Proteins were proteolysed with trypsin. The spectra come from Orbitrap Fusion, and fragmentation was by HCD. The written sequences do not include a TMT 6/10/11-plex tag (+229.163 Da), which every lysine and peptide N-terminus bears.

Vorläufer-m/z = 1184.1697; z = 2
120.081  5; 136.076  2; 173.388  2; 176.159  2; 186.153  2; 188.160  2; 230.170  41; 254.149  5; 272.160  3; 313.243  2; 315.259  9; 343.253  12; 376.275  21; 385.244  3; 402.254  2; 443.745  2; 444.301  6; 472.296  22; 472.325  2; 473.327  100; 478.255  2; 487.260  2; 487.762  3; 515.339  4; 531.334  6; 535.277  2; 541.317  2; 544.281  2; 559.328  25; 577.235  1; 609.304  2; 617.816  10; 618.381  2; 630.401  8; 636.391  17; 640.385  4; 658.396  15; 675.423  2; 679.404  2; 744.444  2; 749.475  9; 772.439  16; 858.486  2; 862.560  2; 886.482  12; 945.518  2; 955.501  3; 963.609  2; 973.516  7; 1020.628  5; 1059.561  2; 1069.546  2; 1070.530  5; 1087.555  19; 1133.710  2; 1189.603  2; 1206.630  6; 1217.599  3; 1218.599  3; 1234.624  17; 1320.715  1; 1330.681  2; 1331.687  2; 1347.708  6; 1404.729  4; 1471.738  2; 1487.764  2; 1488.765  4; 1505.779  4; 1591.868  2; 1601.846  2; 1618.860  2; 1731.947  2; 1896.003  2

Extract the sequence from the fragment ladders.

The precursor ion (m/z 1184.1697, charge 2+) has a neutral mass of 2366.325 Da.

Beginning at water plus a proton (19.018), read the y ions from the C-terminus:
y1 376.275: +357.257 = K(+229.16)
y2 473.327: +97.052 = P
y3 636.391: +163.064 = Y
y4 749.475: +113.084 = L/I
y5 862.560: +113.085 = L/I
y6 963.609: +101.049 = T
y7 1020.628: +57.019 = G
y8 1133.710: +113.082 = L/I
Final y -> MH+: 1233.62 = residues not identified by this step

Reading from the N-terminal end, the b series starts at a proton (1.007):
b1 343.253: +342.246 = L/I with the terminal +229.16
b2 472.296: +129.043 = E
b3 559.328: +87.032 = S
b4 658.396: +99.068 = V
b5 772.439: +114.043 = N
b6 886.482: +114.043 = N
b7 973.516: +87.034 = S
b8 1087.555: +114.039 = N
b9 1234.624: +147.069 = F
b10 1347.708: +113.084 = L/I
b11 1404.729: +57.021 = G
b12 1505.779: +101.050 = T
b13 1618.860: +113.081 = L/I
b14 1731.947: +113.087 = L/I
Delta mass, final b ion to full peptide (MH+ minus water): 617.37 = residues not identified by this step

The peptide that matches is LESVNNSNFIGTILYPK, with a calculated mass of 2366.325 Da. The mass differences alone cannot distinguish L from I.

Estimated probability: 0.99
Peak annotations:
* 473.33 = y2
* 230.17 = cleaved tag
* 559.33 = b3
* 472.30 = b2
* 376.28 = y1
* 1087.56 = b8
* 636.39 = y3
* 1234.62 = b9
* 772.44 = b5
* 658.40 = b4
* 886.48 = b6
* 343.25 = b1
* 315.26 = a1
* 749.48 = y4
* 630.40 = a4
* 973.52 = b7
* 531.33 = a3
* 444.30 = a2
* 1347.71 = b10
* 1206.63 = a9
* 254.15 = int. IGT-H2O
* 1070.53 = b8-NH3
* 120.08 = imm. F
* 1020.63 = y7
* 640.39 = b4-H2O
* 1505.78 = b12
* 1404.73 = b11
* 1218.60 = b9-NH3 13C
* 385.24 = int. IGTI
* 1217.60 = b9-NH3
* 955.50 = b7-H2O
* 272.16 = int. IGT
* 541.32 = b3-H2O
* 1069.55 = b8-H2O
* 858.49 = a6
* 1331.69 = b10-NH3 13C
* 1330.68 = b10-NH3
* 945.52 = a7
* 1059.56 = a8
* 1618.86 = b13
* 1133.71 = y8
* 1487.76 = b12-H2O
* 136.08 = imm. Y
* 744.44 = a5
* 862.56 = y5
* 1731.95 = b14
* 618.38 = y3-H2O
* 1601.85 = b13-NH3
* 963.61 = y6